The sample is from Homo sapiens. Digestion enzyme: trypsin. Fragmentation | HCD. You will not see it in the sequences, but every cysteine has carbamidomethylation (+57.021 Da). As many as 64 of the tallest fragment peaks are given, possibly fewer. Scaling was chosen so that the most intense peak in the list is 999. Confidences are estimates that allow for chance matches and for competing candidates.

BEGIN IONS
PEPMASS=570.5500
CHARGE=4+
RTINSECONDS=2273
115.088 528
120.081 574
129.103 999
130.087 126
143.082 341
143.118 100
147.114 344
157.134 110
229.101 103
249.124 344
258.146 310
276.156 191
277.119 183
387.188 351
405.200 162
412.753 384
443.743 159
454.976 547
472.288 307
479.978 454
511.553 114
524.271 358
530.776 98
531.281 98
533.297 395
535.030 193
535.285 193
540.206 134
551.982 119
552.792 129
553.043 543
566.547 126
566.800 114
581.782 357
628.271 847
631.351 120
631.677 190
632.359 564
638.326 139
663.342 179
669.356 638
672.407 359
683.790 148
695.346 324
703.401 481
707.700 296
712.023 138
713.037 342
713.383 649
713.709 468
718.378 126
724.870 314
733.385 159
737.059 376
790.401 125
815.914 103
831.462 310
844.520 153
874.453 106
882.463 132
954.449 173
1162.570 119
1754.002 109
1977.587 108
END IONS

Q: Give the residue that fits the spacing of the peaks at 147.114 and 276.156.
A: The difference is 129.042, which corresponds to glutamate (E), residue mass 129.043.

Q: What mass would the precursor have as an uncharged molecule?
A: The expression (m/z − 1.00728) × 4 evaluates to 2278.171 Da.

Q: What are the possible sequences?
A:
1) AAMNKFKVNLDSEQAVKEEK (0.99)

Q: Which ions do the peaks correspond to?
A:
- a2, 115.09
- immonium F, 120.08
- y1-H2O, 129.10
- y1-NH3, 130.09
- b2, 143.08
- y1, 147.11
- y2-H2O, 258.15
- y2, 276.16
- y3-H2O, 387.19
- y3, 405.20
- y9²⁺, 524.27
- y4, 533.30
- y18⁴⁺, 535.03
- y18⁴⁺+i, 535.29
- y19⁴⁺, 552.79
- y10²⁺, 581.78
- y16³⁺, 631.35
- y5, 632.36
- y11²⁺, 638.33
- y17³⁺, 669.36
- y12²⁺, 695.35
- y6, 703.40
- y18³⁺, 713.04
- b13²⁺, 724.87
- b15-NH3²⁺, 815.91
- y7, 831.46
- y15²⁺, 882.46
- y10, 1162.57